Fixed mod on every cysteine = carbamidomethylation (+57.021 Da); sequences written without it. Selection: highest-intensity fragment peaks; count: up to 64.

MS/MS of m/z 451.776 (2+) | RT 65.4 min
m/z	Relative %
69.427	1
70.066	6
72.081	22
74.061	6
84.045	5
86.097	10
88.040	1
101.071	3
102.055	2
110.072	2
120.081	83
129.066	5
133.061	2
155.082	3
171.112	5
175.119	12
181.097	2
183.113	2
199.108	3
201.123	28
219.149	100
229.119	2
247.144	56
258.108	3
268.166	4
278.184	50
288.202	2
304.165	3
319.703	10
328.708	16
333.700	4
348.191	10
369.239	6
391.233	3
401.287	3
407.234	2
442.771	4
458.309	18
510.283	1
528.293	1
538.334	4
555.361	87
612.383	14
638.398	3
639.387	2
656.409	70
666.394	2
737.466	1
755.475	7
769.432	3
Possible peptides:
#1 FVTPGILR 0.99
Mods: none; Molecular formula: C43H71N11O10; Calculated monoisotopic mass: 901.5385 Da; Intensity explained: 91%; Bonds covered: 7 of 7; Stretches of unproven order: none
Fragment annotation:
70.066 → Imm-P
72.081 → Imm-V
74.061 → Imm-T
86.097 → Imm-L/I
120.081 → Imm-F
155.082 → internal PG
171.112 → internal GI
175.119 → y1
181.097 → internal TP-18
183.113 → internal VT-18
199.108 → internal TP
201.123 → internal VT
219.149 → a2
247.144 → b2
268.166 → internal PGI
278.184 → y5^2
288.202 → y2
319.703 → y6-18^2
328.708 → y6^2
348.191 → b3
369.239 → y7-18^2
401.287 → y3
442.771 → precursor-18^2
458.309 → y4
538.334 → y5-17
555.361 → y5
638.398 → y6-18
639.387 → y6-17
656.409 → y6
737.466 → y7-18
755.475 → y7

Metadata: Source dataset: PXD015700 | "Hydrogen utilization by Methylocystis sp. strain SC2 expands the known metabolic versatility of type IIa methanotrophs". The sample derives from Methylocystis hydrogenophila. Sample conditions: strain: SC2; material: cells. Enzyme used for proteolysis: trypsin. Acquisition instrument: Q Exactive.